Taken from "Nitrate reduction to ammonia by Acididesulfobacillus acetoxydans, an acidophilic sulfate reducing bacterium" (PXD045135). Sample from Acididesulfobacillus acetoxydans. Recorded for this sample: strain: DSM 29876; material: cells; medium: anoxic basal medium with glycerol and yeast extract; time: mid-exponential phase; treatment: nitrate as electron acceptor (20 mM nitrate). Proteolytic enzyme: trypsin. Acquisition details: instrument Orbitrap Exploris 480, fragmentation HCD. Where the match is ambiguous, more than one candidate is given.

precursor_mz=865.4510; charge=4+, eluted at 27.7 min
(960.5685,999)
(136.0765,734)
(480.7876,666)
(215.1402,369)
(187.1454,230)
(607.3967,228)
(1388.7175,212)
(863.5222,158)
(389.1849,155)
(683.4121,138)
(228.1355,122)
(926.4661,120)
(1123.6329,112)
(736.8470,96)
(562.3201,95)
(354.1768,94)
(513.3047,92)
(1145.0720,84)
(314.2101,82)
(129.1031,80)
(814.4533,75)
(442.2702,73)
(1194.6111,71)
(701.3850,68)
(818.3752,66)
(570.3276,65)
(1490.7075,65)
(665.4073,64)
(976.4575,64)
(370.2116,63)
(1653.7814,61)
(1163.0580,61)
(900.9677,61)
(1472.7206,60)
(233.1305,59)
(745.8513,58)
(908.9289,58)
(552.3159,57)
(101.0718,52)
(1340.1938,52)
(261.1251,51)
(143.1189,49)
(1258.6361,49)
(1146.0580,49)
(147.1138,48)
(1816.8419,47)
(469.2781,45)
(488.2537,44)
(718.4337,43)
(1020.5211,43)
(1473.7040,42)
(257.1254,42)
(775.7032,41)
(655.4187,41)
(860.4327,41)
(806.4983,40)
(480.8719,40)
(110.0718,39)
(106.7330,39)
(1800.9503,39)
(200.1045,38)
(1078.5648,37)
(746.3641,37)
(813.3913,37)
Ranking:
1) TLVQAGLPYQVSYTHPASSATYYPGAQPLHIK - 99%
PTMs: none
Formula: C160H240N40O46
Calculated monoisotopic mass: 3457.7670 Da
Matched intensity: 77%
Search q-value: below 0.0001
Measured neutral mass: 3457.775 Da
Residues the ladder does not order: T1-L2, P8-Y9, S12-H15, P16-Y22, A26-Q27, P28-I31
Peak identities: 101.07 imm Q; 110.07 imm H; 129.10 y_1-18; 136.08 imm Y; 147.11 y_1; 187.15 a_2; 200.10 int(QA); 215.14 b_2; 228.14 int(VQ); 233.13 int(PY-28); 257.13 int(QAG); 261.13 int(PY); 314.21 b_3; 354.18 int(PGAQ); 370.21 int(QAGL); 389.18 int(PYQ); 442.27 b_4; 480.79 y_9^2+; 488.25 int(PYQV); 513.30 b_5; 552.32 b_6-18; 562.32 y_10^2+; 570.33 b_6; 607.40 y_5; 655.42 a_7; 665.41 b_7-18; 683.41 b_7; 718.43 y_6-17; 806.50 y_7; 863.52 y_8; 900.97 y_17^2+; 960.57 y_9; 1123.63 y_10; 1145.07 y_21^2+; 1194.61 y_22^2+; 1258.64 y_23^2+; 1800.95 y_17